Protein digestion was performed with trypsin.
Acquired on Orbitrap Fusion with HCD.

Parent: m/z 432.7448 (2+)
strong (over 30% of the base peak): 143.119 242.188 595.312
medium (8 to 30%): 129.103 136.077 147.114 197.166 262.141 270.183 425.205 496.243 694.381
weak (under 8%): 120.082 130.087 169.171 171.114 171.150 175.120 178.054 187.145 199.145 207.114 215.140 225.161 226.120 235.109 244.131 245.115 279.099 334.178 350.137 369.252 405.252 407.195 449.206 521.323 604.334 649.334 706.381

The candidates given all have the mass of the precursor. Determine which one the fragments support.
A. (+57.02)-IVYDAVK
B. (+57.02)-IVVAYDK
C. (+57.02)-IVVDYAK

B fits best.

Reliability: 85%
Fragment matches: y1-H2O at 129.103; y1-NH3 at 130.087; imm. Y at 136.077; a1 at 143.119; y1 at 147.114; b1 at 171.114; internal VV-CO at 171.150; internal VV at 199.145; internal AY-CO at 207.114; internal AY at 235.109; a2 at 242.188; y2-H2O at 244.131; y2-NH3 at 245.115; y2 at 262.141; b2 at 270.183; internal YD at 279.099; internal VAY at 334.178; internal AYD at 350.137; b3 at 369.252; y3-H2O at 407.195; y3 at 425.205; internal VAYD at 449.206; y4 at 496.243; y5 at 595.312; y6 at 694.381